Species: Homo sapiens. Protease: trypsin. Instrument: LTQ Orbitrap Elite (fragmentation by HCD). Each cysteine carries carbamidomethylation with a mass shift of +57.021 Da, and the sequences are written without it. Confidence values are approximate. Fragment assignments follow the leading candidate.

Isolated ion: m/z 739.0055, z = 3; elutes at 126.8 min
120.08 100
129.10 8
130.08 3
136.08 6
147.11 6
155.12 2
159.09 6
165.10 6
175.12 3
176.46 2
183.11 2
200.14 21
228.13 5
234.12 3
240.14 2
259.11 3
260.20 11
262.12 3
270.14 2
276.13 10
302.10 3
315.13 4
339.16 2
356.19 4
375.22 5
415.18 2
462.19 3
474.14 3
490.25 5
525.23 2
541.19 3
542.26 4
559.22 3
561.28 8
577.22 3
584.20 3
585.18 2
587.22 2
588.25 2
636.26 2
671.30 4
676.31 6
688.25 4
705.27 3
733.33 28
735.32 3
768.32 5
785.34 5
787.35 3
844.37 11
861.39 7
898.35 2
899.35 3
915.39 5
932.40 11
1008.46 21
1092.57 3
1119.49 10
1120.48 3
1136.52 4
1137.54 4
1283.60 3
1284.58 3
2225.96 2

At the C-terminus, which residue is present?
Lysine, K.

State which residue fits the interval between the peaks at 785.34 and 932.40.
That is a gap of 147.06, so it matches phenylalanine (F) (residue mass 147.07).

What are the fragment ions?
147.11: y1 +K
260.20: y2 +L
375.22: y3 +D
490.25: y4 +D
561.28: y5 +A
676.31: y6 +D
733.33: y7 +G
861.39: y8 +Q
1008.46: y9 +F
1136.52: y10 +Q
1283.60: y11 +F
228.13: b2 +NL
356.19: b3 +Q
542.26: b5 +DA
671.30: b6 +E
785.34: b7 +N
932.40: b8 +F
129.10: y1-H2O
130.08: y1-NH3
844.37: y8-NH3
1119.49: y10-NH3
339.16: b3-NH3
525.23: b5-NH3
768.32: b7-NH3
915.39: b8-NH3
200.14: a2
234.12: internal NF-CO
262.12: internal NF
276.13: internal FQ
302.10: internal DAD
315.13: internal QDA
415.18: internal ADDL
120.08: imm(F)

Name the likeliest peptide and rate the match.
NLQDAENFFQFQGDADDLK
Probability correct: 0.99

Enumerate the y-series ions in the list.
y1, y2, y3, y4, y5, y6, y7, y8, y9, y10 and y11.